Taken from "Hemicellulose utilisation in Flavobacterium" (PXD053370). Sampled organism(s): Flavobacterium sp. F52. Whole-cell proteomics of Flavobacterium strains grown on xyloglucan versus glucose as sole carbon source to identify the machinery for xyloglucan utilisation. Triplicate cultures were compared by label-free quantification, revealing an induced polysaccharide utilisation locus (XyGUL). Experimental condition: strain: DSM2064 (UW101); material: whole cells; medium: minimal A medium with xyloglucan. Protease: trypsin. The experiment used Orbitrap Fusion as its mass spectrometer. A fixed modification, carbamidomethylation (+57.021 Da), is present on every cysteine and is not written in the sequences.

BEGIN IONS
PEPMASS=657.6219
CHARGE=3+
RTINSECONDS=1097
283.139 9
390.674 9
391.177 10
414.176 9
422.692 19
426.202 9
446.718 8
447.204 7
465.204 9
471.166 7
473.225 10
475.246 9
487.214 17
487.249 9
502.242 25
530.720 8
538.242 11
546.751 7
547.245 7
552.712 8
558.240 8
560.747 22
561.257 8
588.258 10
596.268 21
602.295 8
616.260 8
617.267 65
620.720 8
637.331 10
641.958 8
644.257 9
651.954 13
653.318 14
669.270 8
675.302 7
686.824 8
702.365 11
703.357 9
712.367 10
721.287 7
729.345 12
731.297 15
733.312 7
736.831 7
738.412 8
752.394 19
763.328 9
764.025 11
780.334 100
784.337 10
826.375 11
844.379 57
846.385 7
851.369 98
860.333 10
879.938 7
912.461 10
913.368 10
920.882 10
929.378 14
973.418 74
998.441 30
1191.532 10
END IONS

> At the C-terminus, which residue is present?
The residue is lysine (K).

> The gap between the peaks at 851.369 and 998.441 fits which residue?
Spacing 147.072 -> phenylalanine (F), residue mass 147.068.

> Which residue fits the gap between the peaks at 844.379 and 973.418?
gap=129.039; residue=glutamate (E); residue mass=129.043

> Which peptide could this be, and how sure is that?
ISREDQDEFAYN[Deamidated]SHMK
Confidence in the match: confident

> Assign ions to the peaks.
y6++: 390.67
b7-NH3++: 414.18
b7++: 422.69
int(N[Deamidated]SHM): 471.17
b8++: 487.21
y4: 502.24
b9++: 560.75
b10++: 596.27
y5: 617.27
parent-NH3+++: 651.95
b6: 729.35
y6: 780.33
b7-H2O: 826.38
b7: 844.38
y7: 851.37
y15-NH3++: 920.88
y15++: 929.38
b8: 973.42
y8: 998.44
b10: 1191.53

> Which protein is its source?
acetyl-CoA C-acyltransferase (NU08_0371, A0A444W514, Flavobacterium anhuiense), residues 162 to 177 (shared; other genes: 2).

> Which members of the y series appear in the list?
y4, y5, y6, y7, y8 and y15.

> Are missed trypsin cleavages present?
Cleavage was missed after R3, for a total of 1.